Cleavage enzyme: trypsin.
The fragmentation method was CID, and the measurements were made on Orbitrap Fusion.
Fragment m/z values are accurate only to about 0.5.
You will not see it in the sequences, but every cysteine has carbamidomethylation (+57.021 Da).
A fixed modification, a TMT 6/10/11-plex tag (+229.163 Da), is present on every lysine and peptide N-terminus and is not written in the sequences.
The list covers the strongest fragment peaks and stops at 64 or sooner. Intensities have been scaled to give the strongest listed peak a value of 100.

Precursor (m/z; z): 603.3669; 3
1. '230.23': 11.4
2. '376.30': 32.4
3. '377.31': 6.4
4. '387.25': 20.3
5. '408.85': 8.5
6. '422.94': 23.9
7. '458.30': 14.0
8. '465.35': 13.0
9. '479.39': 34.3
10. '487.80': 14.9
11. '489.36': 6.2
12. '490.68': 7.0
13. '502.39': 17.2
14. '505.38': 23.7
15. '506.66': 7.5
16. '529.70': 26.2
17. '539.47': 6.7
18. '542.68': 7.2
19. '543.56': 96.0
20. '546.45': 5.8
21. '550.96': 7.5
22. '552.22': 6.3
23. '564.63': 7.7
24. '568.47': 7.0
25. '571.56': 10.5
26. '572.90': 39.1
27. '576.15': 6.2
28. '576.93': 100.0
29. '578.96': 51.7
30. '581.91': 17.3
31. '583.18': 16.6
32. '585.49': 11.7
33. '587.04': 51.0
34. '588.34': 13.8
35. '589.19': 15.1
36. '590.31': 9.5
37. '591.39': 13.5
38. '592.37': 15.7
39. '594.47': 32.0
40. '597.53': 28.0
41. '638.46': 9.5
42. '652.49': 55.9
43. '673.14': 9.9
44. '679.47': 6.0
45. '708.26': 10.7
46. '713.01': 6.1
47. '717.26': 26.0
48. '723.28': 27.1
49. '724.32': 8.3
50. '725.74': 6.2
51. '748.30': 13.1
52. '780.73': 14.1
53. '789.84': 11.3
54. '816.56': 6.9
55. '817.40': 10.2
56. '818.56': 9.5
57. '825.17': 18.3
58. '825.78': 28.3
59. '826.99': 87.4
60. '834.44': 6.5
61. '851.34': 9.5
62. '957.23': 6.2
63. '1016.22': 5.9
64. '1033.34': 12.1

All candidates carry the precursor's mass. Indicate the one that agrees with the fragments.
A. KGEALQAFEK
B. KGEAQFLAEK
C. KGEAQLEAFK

A, i.e. KGEALQAFEK. The b and y ions that match come to 14 for A, 9 for B and 9 for C.

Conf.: 0.99
Fragment matches: 543.56 b6++ | 652.49 y3 or b8++ | 578.96 b7++ | 479.39 b5++ | 376.30 y1 | 597.53 p-H2O+++ | 723.28 y4 | 717.26 b9++ | 422.94 b4++ | 505.38 y2 | 387.25 b3++ | 583.18 y8++ | 851.34 y5 | 724.32 y4 isotope | 816.56 a4 | 834.44 y5-NH3 | 377.31 y1 isotope